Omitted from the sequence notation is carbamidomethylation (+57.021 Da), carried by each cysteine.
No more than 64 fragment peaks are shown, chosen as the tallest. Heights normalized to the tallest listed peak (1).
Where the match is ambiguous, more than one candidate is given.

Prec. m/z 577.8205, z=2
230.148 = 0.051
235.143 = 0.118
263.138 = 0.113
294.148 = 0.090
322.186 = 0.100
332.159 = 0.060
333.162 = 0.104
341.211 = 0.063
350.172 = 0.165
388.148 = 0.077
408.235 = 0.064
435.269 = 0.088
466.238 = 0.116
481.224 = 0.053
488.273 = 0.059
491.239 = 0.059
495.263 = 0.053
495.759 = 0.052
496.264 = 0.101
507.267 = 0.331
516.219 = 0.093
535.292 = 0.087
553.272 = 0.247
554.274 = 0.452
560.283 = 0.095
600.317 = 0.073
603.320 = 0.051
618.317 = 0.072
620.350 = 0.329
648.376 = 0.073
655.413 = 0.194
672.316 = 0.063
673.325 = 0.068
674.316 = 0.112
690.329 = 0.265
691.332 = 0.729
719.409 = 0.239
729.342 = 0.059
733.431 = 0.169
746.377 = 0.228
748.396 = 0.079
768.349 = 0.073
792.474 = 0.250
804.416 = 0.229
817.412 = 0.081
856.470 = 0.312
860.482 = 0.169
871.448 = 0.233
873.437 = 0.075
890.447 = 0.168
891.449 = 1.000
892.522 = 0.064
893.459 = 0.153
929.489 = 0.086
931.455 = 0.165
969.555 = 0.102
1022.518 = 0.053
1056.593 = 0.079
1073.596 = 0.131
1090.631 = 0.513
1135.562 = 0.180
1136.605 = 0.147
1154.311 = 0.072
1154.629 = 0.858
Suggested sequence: ANLHALIQM(+15.99)K (very high)
Precursor error: -1.1 ppm
Intensity explained: 29%
Bonds covered: 7 of 9
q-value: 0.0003
Protein match: Rapamycin-insensitive companion of mTOR (Rictor, Q6QI06)
Position in protein: 782-791
Neutral mass: 1153.626 Da
Order not fixed by the main ion series: A1-N2, M9-K10
Peaks accounted for: 230.148: y2-64, 294.148: y2, 495.759: b9-18^2+, 507.267: b5, 535.292: y4, 603.320: b6-17, 620.350: b6, 648.376: y5, 655.413: y6-64, 719.409: y6, 733.431: b7, 792.474: y7-64, 856.470: y7, 969.555: y8, 1154.629: parent

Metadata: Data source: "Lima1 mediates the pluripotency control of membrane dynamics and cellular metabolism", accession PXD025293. This one is from Mus musculus. Experimental condition: treatment: proximity-dependent biotinylation of Lima1 interactors; extract: anti-biotin antibody enrichment of biotinylated peptides. Proteolytic enzyme: trypsin. Instrument = timsTOF Pro. Peaks come from MaxQuant's processed lists, in which most multiply charged fragments are given as 1+.